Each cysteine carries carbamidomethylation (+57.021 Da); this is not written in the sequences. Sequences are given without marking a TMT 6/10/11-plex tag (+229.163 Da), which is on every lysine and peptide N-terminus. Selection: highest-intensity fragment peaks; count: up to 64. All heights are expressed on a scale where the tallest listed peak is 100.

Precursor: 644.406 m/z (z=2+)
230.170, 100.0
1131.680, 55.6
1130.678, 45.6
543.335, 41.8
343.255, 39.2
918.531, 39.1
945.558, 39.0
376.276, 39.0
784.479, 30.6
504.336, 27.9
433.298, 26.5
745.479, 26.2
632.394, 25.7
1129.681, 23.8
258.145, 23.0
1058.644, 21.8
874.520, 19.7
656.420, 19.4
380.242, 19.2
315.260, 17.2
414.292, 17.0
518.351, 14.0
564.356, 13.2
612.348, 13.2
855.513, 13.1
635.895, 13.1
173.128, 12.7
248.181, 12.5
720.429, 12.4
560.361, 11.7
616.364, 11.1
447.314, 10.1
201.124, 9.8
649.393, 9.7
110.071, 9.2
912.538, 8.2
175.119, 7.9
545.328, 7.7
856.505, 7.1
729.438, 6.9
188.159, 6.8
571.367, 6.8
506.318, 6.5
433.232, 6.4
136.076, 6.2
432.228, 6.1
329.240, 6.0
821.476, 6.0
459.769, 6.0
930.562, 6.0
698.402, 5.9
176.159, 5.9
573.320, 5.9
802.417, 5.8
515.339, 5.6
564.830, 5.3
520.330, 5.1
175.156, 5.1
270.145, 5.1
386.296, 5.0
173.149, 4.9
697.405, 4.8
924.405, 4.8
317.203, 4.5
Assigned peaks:
* 376.28 = y1 +K
* 433.30 = y2 +G
* 504.34 = y3 +A
* 632.39 = y4 +Q
* 745.48 = y5 +L
* 874.52 = y6 +E
* 945.56 = y7 +A
* 343.26 = b1 +L
* 414.29 = b2 +A
* 543.34 = b3 +E
* 656.42 = b4 +L
* 784.48 = b5 +Q
* 855.51 = b6 +A
* 912.54 = b7 +G
* 856.51 = y6-H2O
* 315.26 = a1
* 386.30 = a2
* 515.34 = a3
* 635.90 = p-NH3++
* 230.17 = whole tag
Hits:
1. LAELQAGK (confidence 0.99)
Calculated mass: 1286.7964 Da | Backbone bonds with an ion: 7 of 7 | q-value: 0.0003 | From protein: Glucosidase 2 subunit beta (PRKCSH, A0ABI7ZR54) | Protein positions: 158-165 | Taxon: Felis catus | Precursor neutral mass: 1286.797 Da

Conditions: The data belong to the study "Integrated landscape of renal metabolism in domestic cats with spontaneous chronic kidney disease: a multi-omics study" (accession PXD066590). The sample derives from Felis catus. Recorded for this sample: material: kidney cortex. Proteolysis: trypsin. The experiment used Orbitrap Fusion Lumos as its mass spectrometer.